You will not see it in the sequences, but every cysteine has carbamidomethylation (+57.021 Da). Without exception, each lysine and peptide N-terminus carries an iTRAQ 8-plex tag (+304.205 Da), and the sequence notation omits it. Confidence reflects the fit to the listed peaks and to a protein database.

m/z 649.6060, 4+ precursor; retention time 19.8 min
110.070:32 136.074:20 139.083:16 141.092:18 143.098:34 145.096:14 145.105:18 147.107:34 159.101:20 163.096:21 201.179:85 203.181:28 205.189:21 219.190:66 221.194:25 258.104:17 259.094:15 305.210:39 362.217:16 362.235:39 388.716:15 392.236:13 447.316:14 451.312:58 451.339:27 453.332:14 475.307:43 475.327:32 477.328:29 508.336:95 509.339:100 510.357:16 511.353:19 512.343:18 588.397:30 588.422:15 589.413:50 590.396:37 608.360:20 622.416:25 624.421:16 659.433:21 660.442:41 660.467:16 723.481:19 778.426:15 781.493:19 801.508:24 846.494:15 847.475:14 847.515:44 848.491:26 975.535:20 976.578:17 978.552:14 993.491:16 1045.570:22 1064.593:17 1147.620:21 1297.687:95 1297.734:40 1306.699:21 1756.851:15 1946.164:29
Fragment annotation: H immonium at 110.070 | tag ion at 305.210 | b4++ at 388.716 | y1+ at 451.312 | b8++ at 608.360 | b13+ at 1756.851
Rank 1: AREDIIVNSHDDSFQIK
Estimated probability: 0.90
Could also be: none found
Chemical formula: C99[13C]14H183N31[15N]2O36
Calculated monoisotopic mass: 2594.3914 Da
Error: +1.3 ppm
Matched intensity: 10%
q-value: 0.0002
Neutral mass: 2594.395 Da
Residues whose order the peaks leave open: A1-D4, I5-N8, S9-S13, F14-I16

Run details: Sample source (organism): Arachis hypogaea. Recorded for this sample: run type: fraction series; material: shell; extract: high-pH reversed-phase peptide fraction; itraq channels: mixed treatment conditions. The peptides result from digestion with trypsin. Spectra from TripleTOF 5600.